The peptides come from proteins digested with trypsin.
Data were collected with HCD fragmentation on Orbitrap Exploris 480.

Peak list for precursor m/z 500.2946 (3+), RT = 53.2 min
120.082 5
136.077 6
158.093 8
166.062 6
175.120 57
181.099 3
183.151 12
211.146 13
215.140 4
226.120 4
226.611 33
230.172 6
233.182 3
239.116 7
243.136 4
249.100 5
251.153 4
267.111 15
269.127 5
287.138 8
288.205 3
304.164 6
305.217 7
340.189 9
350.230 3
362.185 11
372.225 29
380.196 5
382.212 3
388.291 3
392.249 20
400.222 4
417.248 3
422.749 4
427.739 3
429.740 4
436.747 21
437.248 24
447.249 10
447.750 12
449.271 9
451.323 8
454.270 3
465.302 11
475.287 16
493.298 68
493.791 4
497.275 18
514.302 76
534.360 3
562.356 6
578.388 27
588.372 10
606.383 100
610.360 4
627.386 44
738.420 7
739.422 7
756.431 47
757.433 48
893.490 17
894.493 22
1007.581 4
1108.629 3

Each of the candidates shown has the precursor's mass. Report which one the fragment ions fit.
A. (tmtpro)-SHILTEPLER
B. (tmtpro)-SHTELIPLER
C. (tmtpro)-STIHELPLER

(tmtpro)-STIHELPLER, option C. Matching b and y ions: 5 for A, 8 for B and 13 for C.

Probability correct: 99%
Peak identities: 158.093 y1-NH3 | 175.120 y1 | 183.151 int(LP-CO) | 211.146 int(LP) | 215.140 int(TI) | 239.116 int(HE-CO) | 243.136 int(EL) | 249.100 int(HE-H2O) | 251.153 int(IH) | 267.111 int(HE) | 287.138 y2-NH3 | 304.164 y2 | 305.217 whole tag | 340.189 int(ELP) | 362.185 int(IHE-H2O) | 372.225 b4++ | 380.196 int(IHE) | 392.249 b1 | 400.222 y3-NH3 | 417.248 y3 | 427.739 b5-H2O++ | 436.747 b5++ | 447.249 y7++ | 447.750 y7++ isotope | 465.302 a2 | 475.287 b2-H2O | 493.298 b2 | 497.275 y4-NH3 | 514.302 y4 | 578.388 a3 | 588.372 b3-H2O | 606.383 b3 | 610.360 y5-NH3 | 627.386 y5 | 738.420 y6-H2O | 756.431 y6 | 893.490 y7